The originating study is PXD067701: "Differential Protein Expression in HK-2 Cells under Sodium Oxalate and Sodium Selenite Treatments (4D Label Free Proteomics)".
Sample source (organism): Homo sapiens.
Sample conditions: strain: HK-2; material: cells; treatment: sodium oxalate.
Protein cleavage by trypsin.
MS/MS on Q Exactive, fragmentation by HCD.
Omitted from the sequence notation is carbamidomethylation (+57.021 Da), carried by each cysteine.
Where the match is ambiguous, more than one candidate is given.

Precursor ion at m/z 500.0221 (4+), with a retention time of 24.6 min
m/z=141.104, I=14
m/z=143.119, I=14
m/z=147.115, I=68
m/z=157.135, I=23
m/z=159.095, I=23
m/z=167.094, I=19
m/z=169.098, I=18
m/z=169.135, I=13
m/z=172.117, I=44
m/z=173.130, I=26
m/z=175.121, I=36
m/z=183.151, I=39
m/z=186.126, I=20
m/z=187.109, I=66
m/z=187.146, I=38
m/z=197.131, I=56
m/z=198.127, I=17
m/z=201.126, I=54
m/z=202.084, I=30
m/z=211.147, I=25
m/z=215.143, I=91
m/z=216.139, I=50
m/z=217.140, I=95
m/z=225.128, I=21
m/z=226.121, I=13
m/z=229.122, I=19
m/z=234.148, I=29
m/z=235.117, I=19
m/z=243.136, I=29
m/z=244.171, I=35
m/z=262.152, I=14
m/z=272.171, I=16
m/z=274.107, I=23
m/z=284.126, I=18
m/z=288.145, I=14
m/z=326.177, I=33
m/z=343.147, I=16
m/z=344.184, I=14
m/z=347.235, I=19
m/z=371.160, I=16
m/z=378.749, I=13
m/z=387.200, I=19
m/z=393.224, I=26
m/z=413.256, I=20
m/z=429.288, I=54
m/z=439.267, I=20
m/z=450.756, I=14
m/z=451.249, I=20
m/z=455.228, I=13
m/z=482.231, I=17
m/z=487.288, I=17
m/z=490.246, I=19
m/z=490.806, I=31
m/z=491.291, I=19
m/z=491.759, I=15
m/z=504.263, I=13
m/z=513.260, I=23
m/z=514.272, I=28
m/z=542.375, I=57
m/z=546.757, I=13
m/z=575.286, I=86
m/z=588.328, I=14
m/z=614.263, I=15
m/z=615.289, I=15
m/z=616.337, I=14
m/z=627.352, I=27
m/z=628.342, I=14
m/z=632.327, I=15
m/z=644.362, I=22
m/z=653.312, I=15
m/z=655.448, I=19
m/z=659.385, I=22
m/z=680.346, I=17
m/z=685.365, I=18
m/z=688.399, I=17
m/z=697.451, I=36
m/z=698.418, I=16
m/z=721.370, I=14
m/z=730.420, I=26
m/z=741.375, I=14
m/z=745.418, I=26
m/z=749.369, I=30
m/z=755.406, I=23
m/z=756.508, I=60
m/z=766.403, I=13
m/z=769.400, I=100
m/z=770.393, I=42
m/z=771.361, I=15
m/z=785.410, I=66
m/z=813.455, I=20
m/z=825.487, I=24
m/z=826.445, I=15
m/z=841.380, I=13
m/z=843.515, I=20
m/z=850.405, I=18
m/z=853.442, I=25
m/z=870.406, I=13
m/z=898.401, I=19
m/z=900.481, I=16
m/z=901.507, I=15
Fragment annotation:
* 147.115 = y_1 +K
* 234.148 = y_2 +S
* 347.235 = y_3 +L
* 825.487 = y_7
* 413.256 = y_7++
* 685.365 = y_12++
* 769.400 = y_14++ +PA
* 513.260 = y_14+++
* 628.342 = b_6
* 216.139 = y_2-H2O
* 215.143 = y_4-NH3++
* 217.140 = a_2
Interpretation: MISKPADSQDVHELVLSK
Assignment confidence: 0.90
Not ruled out: nothing close
PTMs: none
Chemical formula: C86H145N23O29S
Monoisotopic mass: 1996.0299 Da
Error: +14.7 ppm
Share of listed intensity explained: 21%
Cleavages seen: 6 of 17
Neutral mass: 1996.059 Da